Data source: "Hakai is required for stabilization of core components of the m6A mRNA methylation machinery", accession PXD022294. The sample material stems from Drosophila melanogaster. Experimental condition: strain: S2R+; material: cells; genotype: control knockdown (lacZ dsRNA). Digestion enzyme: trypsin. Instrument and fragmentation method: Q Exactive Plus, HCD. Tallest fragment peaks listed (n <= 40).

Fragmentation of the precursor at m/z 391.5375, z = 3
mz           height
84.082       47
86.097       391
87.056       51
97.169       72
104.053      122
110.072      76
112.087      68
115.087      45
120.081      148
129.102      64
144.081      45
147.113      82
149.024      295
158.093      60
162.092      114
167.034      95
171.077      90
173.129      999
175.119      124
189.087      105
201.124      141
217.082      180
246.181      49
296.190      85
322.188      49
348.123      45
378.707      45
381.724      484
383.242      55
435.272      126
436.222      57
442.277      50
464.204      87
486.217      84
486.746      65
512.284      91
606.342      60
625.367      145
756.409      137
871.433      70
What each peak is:
147.113  y1 +K
246.181  y2 +V
383.242  y3 +H
512.284  y4 +E
625.367  y5 +L
756.409  y6 +M
378.707  y6++
871.433  y7 +D
436.222  y7++
486.746  y8++ +T
201.124  b2 +SL
129.102  y1-H2O
173.129  a2
189.087  int(TD-CO)
217.082  int(TD)
348.123  int(TDM)
84.082  Imm-K-NH3
86.097  Imm-L/I
104.053  Imm-M
110.072  Imm-H
Plausible peptides: {"SLTDMLEHVK": "secure"}
Chemical formula: C50H85N13O17S
Calculated monoisotopic mass: 1171.5907 Da
Precursor mass error: -0.0 ppm
Source protein: Rhea, isoform B (rhea, Q9VSL8)
Residues: 795-804
Protein's organism: Drosophila melanogaster
Precursor neutral mass: 1171.591 Da
Order not fixed by the main ion series: S1-L2